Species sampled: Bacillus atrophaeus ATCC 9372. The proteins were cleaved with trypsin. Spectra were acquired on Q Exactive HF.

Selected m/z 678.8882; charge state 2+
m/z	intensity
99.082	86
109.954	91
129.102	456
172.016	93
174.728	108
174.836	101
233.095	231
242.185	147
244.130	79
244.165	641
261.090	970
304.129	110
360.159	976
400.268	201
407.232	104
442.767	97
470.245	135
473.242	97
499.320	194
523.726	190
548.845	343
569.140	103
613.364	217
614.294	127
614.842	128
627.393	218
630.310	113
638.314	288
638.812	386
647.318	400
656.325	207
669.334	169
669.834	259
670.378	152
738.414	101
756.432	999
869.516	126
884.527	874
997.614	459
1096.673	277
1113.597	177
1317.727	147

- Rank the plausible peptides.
    MEVLKEQVRPK - 99%

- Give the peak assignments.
  y2 +PK at 244.165, y3 +R at 400.268, y5 +QV at 627.393, y6 +E at 756.432, y7 +K at 884.527, y7++ at 442.767, y8 +L at 997.614, y8++ at 499.320, y9 +V at 1096.673, y9++ at 548.845, y10++ +E at 613.364, b2 +ME at 261.090, b3 +V at 360.159, b4 +L at 473.242, b9 at 1113.597, y1-H2O at 129.102, y6-H2O at 738.414, b8-H2O++ at 470.245, a2 at 233.095, parent-NH3++ at 670.378, int(LK) at 242.185

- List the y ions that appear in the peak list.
  y2, y3, y5, y6, y7, y8, y9 and y10.

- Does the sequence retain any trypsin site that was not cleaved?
  1: after K5.